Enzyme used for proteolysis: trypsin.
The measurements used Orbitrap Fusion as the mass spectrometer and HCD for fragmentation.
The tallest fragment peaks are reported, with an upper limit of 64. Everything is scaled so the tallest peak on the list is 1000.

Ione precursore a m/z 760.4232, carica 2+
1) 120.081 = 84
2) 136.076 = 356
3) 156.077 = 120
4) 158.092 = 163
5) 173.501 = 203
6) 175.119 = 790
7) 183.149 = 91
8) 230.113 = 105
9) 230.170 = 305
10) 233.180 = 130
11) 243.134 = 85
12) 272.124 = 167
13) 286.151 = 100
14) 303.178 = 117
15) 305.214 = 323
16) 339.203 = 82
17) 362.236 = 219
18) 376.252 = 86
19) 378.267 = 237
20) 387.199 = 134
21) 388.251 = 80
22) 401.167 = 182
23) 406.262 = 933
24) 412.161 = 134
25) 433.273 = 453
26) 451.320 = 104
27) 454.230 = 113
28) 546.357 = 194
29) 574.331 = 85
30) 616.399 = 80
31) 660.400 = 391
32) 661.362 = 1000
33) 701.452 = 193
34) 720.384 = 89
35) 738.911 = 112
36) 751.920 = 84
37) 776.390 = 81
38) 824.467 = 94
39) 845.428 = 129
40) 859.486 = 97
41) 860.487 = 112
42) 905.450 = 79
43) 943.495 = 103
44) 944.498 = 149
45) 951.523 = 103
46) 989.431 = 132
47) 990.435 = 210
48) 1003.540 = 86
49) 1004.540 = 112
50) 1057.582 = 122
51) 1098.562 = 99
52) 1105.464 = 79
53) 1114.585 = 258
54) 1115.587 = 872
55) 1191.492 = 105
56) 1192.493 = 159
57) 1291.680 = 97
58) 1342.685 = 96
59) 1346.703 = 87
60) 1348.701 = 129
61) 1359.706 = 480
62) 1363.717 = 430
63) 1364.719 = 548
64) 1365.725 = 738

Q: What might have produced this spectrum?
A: [TMTpro]-TPLQDSGITQR
Confidence: 99%
Competing matches: none in contention

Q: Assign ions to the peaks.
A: y6 = 661.362 | b1 = 406.262 | y1 = 175.119 | intact tag = 305.214 | y10 = 1114.585 | a1 = 378.267 | y1-17 = 158.092 | y3-17 = 387.199 | y2 = 303.178 | int(PLQD) = 454.230 | y2-17 = 286.151 | b5 = 859.486 | b7 = 1003.540 | y5 = 574.331 | int(PLQ) = 339.203 | y7 = 776.390 | b3 = 616.399
Probable co-eluting peptide: [TMTpro]-QLNYQHSDGSYSTFGDR/3 at m/z 760.36, with b2 = 546.357 | b3 = 660.400 | b5 = 951.523 | y9 = 989.431 | y11 = 1191.492